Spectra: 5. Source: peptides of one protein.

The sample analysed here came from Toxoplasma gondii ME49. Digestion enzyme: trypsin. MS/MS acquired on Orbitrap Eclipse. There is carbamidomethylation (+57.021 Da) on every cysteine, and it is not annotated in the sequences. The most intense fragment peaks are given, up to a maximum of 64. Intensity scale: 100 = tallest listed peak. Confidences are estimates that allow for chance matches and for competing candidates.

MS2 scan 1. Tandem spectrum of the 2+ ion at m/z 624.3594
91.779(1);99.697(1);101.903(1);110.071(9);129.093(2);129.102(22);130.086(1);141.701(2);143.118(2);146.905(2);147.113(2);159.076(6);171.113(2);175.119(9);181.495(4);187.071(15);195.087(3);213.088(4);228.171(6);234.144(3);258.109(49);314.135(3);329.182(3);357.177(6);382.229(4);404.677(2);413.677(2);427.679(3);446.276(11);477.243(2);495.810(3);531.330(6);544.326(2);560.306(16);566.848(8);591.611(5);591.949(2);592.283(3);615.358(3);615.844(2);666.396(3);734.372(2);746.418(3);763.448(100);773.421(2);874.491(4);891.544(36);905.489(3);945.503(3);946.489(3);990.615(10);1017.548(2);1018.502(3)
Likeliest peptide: DAAVKPTVYKR
Conf.: 99%
Marked peaks: internal-AV-28 143.118, a2 159.076, internal-AV 171.113, y1 175.119, b2 187.071, internal-VK 228.171, b3 258.109, a4 329.182, b4 357.177, y6(2+) 382.229, y7(2+) 446.276, y8(2+) 495.810, y9(2+) 531.330, y10(2+) 566.848, precursor-18(2+) 615.358, precursor-17(2+) 615.844, y5 666.396, y6-17 746.418, y6 763.448, y7 891.544, b9 945.503, y8 990.615

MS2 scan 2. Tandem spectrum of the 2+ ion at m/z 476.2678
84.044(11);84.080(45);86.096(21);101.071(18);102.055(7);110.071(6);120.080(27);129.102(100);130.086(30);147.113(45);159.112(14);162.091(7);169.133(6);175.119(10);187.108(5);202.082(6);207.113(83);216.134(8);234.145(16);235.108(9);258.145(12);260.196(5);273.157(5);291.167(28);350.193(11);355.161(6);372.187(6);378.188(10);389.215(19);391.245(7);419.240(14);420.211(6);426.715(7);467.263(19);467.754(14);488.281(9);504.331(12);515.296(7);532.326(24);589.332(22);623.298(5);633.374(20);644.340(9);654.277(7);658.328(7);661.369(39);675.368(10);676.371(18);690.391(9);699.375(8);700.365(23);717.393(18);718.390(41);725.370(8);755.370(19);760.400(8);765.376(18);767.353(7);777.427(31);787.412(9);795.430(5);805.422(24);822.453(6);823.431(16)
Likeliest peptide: RYVIEGSK
Conf.: 99%
Marked peaks: imm(E-18) 84.044, imm(K-17) 84.080, imm(L/I) 86.096, imm(E) 102.055, y1-18 129.102, y1-17 130.086, y1 147.113, y2-18 216.134, y2 234.145, y5-18(2+) 258.145, y3-18 273.157, y3 291.167, y7-18(2+) 389.215, a3 391.245, b3 419.240, y4 420.211, precursor-18(2+) 467.263, precursor-17(2+) 467.754, a4 504.331, b4-17 515.296, b4 532.326, a5 633.374, b5-17 644.340, b5 661.369, a6 690.391, b6 718.390, a7 777.427, b7-18 787.412, y7 795.430, b7 805.422

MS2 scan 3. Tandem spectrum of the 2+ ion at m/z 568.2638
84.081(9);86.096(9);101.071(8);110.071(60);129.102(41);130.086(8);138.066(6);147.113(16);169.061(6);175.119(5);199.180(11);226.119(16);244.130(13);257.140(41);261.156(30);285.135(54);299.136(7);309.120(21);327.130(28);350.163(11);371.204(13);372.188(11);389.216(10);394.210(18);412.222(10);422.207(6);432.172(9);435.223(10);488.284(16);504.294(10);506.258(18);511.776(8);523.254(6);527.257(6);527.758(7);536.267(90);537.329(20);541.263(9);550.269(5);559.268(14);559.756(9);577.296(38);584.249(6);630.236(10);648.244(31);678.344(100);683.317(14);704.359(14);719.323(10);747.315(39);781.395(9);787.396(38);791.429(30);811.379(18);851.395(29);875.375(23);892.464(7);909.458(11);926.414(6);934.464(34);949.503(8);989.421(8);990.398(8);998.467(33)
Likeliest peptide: HFM[Oxidation]SEVQNK
Conf.: 99%
Marked peaks: imm(K-17) 84.081, imm(Q) 101.071, imm(H) 110.071, y1-18 129.102, y1-17 130.086, y1 147.113, y2-17 244.130, a2 257.140, y2 261.156, b2 285.135, y3-18 371.204, y3-17 372.188, y3 389.216, b3 432.172, y4 488.284, precursor-64(2+) 536.267, precursor-17(2+) 559.756, b5-64 584.249, b5-18 630.236, b5 648.244, b6-64 683.317, y6 704.359, a6 719.323, b6 747.315, y7-64 787.396, b7-64 811.379, y7 851.395, b7 875.375, y8-64 934.464, b8 989.421, y8 998.467
Another precursor seems to contribute: EGGTITAANSSK, 2+, precursor 568.28. Ions: y4 435.223, y5 506.258, y6 577.296, y7 678.344, y8 791.429, y10 949.503

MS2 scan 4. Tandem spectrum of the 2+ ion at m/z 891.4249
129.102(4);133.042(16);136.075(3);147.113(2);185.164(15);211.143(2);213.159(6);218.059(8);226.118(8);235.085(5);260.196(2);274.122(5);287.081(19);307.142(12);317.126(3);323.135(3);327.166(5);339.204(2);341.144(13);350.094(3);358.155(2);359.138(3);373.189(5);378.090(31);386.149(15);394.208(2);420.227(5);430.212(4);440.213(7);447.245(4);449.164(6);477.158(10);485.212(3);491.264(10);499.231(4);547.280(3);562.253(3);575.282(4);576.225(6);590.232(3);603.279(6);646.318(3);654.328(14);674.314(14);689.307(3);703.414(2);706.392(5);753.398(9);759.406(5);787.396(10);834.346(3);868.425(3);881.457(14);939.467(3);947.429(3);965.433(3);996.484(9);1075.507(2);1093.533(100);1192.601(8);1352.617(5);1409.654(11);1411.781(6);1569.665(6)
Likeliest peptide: VICGCVPGADVYALCK
Conf.: 99%
Marked peaks: y1-18 129.102, imm(C(cam)) 133.042, imm(Y) 136.075, y1 147.113, a2 185.164, b2 213.159, internal-CG 218.059, internal-PGA 226.118, internal-IC 274.122, y2 307.142, internal-GCV 317.126, internal-PGAD 341.144, b3 373.189, internal-CGC 378.090, y3 420.227, b4 430.212, internal-PGADV 440.213, internal-CGCV 477.158, y4 491.264, internal-PGADVY 603.279, y5 654.328, b6 689.307, y6 753.398, y7 868.425, y8 939.467, y9 996.484, y10 1093.533, y11 1192.601, y12 1352.617, y13 1409.654, y14 1569.665

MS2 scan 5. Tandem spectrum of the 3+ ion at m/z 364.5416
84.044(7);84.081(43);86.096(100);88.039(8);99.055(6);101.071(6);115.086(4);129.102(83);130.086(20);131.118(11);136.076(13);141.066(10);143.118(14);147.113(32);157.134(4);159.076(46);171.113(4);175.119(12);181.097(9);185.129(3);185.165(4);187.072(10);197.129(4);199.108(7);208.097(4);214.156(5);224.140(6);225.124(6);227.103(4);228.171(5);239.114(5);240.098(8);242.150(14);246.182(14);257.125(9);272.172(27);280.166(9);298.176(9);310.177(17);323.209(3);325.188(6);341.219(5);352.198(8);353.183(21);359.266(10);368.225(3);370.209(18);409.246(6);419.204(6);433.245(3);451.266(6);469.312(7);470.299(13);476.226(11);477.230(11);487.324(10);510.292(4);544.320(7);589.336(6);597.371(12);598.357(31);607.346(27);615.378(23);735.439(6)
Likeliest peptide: DAAVKPTVYK
Conf.: 99%
Marked peaks: imm(K-17) 84.081, a1 88.039, y1-18 129.102, y1-17 130.086, imm(Y) 136.076, y1 147.113, a2 159.076, b2 187.072, b3-18 240.098, internal-AAV 242.150, internal-PTV-18 280.166, internal-PTV 298.176, y2 310.177, y6(2+) 368.225, y3 409.246, y4 510.292, y5-18 589.336, y5 607.346, y6 735.439

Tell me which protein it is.
Proliferation-associated protein 2G4, putative (TGME49_279390, S8GGC0).

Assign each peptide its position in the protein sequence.
VICGCVPGADVYALCK (97-112), RYVIEGSK (271-278), DAAVKPTVYK (318-327), DAAVKPTVYKR (318-328), HFMSEVQNK (343-351).

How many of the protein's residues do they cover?
The coverage comes to 44 of 462 residues, or 10%.